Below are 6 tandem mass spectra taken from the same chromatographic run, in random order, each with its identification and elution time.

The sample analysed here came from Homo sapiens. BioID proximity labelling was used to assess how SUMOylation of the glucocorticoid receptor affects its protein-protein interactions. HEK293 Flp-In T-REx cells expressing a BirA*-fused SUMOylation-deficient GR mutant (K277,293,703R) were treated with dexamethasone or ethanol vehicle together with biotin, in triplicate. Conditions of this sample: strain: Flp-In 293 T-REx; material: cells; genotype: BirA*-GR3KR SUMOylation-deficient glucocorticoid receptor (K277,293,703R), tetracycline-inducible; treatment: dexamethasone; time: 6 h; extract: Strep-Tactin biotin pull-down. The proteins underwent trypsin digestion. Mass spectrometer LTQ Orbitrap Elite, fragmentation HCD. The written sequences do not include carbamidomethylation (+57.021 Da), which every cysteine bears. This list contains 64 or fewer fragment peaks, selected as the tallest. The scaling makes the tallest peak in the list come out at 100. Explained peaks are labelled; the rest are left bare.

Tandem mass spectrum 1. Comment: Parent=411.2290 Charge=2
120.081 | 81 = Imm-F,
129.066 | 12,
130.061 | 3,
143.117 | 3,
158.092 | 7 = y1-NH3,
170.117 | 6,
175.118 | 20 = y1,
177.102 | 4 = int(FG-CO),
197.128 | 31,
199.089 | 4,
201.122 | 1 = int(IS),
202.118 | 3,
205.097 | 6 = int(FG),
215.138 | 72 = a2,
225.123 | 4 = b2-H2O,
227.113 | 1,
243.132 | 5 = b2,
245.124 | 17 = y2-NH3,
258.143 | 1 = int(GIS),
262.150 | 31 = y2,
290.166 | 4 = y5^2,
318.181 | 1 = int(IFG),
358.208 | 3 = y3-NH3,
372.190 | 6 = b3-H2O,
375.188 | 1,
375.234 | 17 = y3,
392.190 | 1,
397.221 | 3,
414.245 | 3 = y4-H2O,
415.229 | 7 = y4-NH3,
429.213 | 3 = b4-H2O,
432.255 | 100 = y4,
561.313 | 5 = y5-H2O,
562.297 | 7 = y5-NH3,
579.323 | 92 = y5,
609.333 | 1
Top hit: EIFGISR (99%)
Retention time: 28.1 min

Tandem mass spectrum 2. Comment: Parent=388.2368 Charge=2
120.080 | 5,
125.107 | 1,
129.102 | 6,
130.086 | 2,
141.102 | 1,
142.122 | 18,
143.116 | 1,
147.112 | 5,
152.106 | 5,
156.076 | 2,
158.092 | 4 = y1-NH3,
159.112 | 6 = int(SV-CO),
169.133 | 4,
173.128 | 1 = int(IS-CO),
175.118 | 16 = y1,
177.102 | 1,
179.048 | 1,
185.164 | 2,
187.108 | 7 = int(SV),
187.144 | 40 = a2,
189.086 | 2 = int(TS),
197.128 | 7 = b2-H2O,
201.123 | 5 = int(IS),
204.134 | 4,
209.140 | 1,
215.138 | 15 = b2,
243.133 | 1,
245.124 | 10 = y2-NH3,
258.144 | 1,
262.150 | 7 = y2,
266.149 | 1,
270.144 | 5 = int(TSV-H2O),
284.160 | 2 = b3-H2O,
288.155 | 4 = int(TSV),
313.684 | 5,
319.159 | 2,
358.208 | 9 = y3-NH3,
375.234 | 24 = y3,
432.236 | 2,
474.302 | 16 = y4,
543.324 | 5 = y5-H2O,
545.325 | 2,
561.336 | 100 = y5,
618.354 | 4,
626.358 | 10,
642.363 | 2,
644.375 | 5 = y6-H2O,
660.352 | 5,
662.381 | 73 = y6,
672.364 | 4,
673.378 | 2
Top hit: ITSVISR (99%)
Retention time: 17.6 min

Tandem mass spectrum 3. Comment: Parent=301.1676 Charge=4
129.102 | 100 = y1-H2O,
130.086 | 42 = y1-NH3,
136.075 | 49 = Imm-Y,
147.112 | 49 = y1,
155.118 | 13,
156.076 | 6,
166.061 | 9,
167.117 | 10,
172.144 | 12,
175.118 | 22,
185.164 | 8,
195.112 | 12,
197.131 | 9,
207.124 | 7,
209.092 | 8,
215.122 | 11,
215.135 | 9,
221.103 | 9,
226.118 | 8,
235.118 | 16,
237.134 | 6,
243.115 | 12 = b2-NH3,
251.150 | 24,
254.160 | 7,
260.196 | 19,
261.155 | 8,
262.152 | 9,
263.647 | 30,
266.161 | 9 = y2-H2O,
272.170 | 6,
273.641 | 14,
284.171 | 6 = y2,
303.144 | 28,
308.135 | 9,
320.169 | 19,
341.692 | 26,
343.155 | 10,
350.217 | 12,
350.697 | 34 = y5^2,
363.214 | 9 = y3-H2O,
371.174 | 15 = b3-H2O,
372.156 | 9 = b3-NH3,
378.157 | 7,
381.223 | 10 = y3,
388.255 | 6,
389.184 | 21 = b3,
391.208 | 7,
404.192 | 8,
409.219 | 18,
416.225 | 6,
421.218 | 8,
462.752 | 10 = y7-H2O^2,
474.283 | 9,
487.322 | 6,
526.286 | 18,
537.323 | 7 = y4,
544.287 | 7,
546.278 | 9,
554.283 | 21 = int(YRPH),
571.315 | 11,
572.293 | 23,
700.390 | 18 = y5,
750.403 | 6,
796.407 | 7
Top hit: KMEIYRPHK (99%)
Retention time: 14.1 min

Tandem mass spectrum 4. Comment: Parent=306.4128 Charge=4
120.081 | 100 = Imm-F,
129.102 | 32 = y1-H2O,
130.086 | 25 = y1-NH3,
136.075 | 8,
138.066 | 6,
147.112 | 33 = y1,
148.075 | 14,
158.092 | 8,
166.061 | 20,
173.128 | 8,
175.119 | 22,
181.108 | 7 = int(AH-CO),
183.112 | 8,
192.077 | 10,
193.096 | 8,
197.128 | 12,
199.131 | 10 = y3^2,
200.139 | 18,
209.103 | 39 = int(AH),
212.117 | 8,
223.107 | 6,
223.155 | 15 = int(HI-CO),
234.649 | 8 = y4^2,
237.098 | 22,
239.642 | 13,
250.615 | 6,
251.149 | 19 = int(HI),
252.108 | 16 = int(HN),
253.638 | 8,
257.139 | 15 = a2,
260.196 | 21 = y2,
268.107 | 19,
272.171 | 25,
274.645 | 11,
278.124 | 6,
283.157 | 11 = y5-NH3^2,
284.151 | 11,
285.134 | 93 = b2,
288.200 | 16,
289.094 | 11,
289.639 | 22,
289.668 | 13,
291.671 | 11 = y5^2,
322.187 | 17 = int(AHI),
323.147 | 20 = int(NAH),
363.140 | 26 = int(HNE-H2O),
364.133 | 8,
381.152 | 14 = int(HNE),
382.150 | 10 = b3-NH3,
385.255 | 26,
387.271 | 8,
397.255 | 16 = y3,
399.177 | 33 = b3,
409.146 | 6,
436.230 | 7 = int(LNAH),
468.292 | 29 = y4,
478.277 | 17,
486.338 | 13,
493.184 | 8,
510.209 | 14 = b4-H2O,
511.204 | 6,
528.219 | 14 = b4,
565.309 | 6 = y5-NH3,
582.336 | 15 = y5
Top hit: FHNELNAHIK (99%)
Retention time: 18.6 min

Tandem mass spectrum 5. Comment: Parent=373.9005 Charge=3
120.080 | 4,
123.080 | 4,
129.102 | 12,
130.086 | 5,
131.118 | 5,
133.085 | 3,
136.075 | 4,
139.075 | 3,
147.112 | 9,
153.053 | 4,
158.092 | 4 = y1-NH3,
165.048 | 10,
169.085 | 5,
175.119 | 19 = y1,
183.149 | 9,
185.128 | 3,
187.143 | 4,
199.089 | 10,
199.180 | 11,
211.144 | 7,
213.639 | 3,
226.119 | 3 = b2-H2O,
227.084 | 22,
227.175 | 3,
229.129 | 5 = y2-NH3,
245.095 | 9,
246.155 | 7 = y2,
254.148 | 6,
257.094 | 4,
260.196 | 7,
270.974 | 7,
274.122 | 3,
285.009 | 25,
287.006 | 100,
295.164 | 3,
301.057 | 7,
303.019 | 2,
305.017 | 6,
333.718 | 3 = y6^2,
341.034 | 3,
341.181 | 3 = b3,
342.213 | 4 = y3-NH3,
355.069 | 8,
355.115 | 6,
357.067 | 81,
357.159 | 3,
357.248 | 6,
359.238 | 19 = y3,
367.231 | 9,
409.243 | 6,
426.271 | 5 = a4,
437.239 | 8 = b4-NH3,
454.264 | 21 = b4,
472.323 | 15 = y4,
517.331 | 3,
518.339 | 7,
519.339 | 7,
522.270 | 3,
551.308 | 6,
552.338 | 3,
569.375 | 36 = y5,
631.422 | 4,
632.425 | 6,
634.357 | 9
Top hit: DKPLPPLLAR (99%)
Retention time: 27.5 min

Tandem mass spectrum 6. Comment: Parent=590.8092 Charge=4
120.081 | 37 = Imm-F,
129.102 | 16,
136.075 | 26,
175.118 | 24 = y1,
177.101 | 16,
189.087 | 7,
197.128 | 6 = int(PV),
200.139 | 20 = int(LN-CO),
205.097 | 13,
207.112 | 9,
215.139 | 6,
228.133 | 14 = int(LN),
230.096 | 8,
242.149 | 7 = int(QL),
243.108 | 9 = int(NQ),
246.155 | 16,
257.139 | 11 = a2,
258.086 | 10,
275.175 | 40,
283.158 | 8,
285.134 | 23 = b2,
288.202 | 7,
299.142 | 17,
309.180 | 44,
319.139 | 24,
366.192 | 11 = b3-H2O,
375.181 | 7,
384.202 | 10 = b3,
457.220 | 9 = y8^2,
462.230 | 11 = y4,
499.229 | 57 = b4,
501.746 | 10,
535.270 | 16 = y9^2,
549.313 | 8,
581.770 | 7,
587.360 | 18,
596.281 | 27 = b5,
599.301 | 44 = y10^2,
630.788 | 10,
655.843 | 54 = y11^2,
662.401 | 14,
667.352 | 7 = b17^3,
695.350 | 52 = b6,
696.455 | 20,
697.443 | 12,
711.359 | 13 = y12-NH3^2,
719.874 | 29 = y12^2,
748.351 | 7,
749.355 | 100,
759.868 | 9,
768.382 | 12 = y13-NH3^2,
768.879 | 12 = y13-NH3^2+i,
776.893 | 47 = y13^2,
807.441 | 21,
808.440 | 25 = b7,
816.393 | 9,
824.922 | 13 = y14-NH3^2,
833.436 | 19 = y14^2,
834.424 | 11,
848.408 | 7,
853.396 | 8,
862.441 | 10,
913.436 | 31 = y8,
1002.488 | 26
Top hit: HFVDPVLNQLQRPPQETGER (99%)
Retention time: 30.8 min